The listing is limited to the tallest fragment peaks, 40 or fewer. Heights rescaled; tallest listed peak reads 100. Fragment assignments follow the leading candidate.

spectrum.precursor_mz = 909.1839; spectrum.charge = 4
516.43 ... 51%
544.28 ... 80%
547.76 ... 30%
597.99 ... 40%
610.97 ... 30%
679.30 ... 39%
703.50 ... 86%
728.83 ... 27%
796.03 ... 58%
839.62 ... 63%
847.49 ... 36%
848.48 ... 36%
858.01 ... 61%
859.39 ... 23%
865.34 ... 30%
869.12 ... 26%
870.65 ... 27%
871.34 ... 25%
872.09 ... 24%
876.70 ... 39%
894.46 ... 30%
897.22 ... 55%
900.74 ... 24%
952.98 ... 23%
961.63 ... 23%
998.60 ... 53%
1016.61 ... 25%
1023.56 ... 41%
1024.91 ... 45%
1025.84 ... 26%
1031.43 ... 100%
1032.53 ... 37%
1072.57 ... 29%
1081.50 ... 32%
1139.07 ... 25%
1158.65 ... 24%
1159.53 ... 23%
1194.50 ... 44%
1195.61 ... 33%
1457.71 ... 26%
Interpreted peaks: none made
Proposed peptides: no peptide assigned
Observed mass: 3632.706 Da

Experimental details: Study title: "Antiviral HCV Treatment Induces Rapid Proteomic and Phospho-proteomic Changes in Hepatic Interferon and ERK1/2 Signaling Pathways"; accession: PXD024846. Derived from Homo sapiens. Conditions of this sample: material: liver biopsy; clinical group: chronic hepatitis C virus infection; treatment: before and after direct-acting antiviral therapy mixed in TMT plex. Acquisition instrument: Orbitrap Fusion. MS2 resolution: low (0.5 m/z tolerance).